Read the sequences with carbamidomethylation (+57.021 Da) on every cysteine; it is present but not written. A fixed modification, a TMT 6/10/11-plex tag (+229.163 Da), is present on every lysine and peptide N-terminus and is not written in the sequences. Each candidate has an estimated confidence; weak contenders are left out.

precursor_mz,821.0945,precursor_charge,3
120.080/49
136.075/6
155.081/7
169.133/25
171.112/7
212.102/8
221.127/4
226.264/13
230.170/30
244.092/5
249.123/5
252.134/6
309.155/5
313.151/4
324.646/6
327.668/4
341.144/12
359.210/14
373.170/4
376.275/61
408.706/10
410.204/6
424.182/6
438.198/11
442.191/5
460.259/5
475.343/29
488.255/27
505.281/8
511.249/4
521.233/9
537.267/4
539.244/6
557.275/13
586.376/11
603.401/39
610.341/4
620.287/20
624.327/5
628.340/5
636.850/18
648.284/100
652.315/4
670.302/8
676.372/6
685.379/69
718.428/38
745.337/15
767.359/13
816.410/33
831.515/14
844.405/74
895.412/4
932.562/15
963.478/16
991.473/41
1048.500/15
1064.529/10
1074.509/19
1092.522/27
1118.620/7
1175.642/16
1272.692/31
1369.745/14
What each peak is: y1+ +K at 376.28, y2+ +V at 475.34, y3+ +Q at 603.40, y4+ +D at 718.43, y5+ +L at 831.52, y6+ +T at 932.56, y8+ +GE at 1118.62, y9+ +G at 1175.64, y10+ +P at 1272.69, y10++ at 636.85, y11+ +P at 1369.75, y11++ at 685.38, b1+ +E at 359.21, b2+ +E at 488.26, b3+ +C at 648.28, b4+ +P at 745.34, b5+ +V at 844.41, b6+ +F at 991.47, b7+ +T at 1092.52, y3-NH3+ at 586.38, y10-NH3++ at 628.34, y11-H2O++ at 676.37, b7-H2O+ at 1074.51, a2+ at 460.26, a3+ at 620.29, a5+ at 816.41, a6+ at 963.48, a7+ at 1064.53, int(PG) at 155.08, int(PGG) at 212.10, int(FT-CO) at 221.13, int(DQ) at 244.09, int(FT) at 249.12, int(PPG) at 252.13, int(PPGG) at 309.16, int(PGGE) at 341.14, int(PPGGE) at 438.20, int(PGGET) at 442.19, int(PPGGET) at 539.24, imm F at 120.08, whole tag at 230.17
Possible peptides: {"EECPVFTPPGGETLDQVK": "99%"}
Explained intensity: 84%
Protein: Fructose-2,6-bisphosphatase TIGAR (TIGAR, Q9NQ88)
Position in protein: 112-129
Species: Homo sapiens
Observed mass: 2460.262 Da
Order not fixed by the main ion series: G11-E12

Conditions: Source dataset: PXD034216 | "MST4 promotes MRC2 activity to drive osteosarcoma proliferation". Sample: Homo sapiens. Sample conditions: strain: SaOS-2; material: osteosarcoma cells; tmt mix: MST4 overexpression and empty vector control, three replicates each. Protease: trypsin. Acquisition details: instrument Orbitrap Fusion, fragmentation HCD.